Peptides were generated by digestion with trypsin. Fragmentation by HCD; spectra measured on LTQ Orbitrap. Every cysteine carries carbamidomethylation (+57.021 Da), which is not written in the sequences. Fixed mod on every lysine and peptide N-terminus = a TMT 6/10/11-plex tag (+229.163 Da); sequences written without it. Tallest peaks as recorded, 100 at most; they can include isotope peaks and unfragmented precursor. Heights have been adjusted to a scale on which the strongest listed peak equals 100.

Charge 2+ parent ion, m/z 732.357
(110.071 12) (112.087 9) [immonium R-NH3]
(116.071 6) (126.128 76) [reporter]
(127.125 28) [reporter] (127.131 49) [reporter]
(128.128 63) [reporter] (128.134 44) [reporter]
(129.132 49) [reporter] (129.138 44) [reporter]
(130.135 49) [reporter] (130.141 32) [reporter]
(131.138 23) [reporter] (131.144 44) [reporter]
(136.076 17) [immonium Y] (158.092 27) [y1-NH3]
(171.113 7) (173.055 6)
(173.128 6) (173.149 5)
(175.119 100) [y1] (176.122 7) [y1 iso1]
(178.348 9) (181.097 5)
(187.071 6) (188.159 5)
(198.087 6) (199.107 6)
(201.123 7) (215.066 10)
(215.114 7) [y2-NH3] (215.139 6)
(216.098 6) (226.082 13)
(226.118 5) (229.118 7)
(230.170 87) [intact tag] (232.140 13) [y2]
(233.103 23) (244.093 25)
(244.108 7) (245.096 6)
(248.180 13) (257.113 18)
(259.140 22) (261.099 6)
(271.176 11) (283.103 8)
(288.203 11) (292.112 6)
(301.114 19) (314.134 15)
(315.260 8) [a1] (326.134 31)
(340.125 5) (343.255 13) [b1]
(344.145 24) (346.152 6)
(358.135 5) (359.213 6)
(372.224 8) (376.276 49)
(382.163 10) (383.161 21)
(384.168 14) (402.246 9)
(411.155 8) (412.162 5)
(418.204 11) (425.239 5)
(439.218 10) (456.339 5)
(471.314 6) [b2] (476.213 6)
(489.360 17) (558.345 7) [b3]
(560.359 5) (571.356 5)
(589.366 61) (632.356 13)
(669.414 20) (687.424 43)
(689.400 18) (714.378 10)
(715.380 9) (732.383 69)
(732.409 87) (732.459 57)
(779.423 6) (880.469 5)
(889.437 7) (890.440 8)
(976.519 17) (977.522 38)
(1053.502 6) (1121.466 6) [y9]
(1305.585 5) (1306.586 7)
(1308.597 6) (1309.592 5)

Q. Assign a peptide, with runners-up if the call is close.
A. IQSYCSYTGR, secure, 99%

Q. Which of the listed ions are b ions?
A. b1, b2 and b3.

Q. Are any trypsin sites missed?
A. The peptide contains none.

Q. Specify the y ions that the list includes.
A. y1, y2 and y9.

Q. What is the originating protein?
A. Unconventional myosin-IXb (Myo9b, Q9QY06, Mus musculus), residues 1635 to 1644.